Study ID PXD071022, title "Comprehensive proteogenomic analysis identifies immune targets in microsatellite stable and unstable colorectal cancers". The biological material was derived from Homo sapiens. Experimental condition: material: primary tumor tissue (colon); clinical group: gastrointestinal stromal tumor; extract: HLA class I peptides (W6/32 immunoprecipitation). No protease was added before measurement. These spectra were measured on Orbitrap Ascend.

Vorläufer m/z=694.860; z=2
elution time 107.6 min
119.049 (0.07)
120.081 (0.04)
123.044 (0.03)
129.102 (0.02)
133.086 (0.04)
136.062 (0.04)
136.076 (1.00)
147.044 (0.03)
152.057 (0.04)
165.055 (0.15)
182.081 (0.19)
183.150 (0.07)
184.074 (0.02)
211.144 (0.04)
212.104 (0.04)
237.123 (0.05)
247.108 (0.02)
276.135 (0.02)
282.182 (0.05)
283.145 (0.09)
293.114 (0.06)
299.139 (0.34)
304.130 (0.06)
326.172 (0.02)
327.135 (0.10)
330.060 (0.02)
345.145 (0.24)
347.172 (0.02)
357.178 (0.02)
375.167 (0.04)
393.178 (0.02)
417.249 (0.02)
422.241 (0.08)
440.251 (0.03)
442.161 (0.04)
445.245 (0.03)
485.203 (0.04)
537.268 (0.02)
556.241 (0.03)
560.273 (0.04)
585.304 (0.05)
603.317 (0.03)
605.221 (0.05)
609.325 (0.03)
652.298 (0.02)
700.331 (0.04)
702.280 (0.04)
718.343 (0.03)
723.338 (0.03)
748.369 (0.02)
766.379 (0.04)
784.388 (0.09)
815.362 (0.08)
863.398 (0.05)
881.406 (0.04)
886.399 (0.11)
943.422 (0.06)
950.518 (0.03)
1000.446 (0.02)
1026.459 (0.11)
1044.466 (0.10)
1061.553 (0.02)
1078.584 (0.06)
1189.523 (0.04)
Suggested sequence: YFQDLIKGIEY
Assignment confidence: strong
Competing matches: none
PTMs: none
Chemical formula: C67H97N13O19
Calculated monoisotopic mass: 1387.7024 Da
Intensity explained: 35%
Cleavages seen: 4 of 10
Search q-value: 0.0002
From protein: Calcium/calmodulin-dependent protein kinase kinase 2 (CAMKK2, Q96RR4)
Protein positions: 292-302
Peak annotations:
120.081	immonium F
136.076	immonium Y
182.081	y1
283.145	a2
293.114	y2-H2O
357.178	int(QDL)
609.325	y5
950.518	y8
1061.553	b9-NH3
1078.584	b9
Probably mixed in: YYYDPLAGTYY, charge 2, m/z 694.81; its peaks: b2 327.135, y2 345.145, b4 605.221, b5 702.280, y7 784.388, b6 815.362, b7 886.399, b8 943.422, b9 1044.466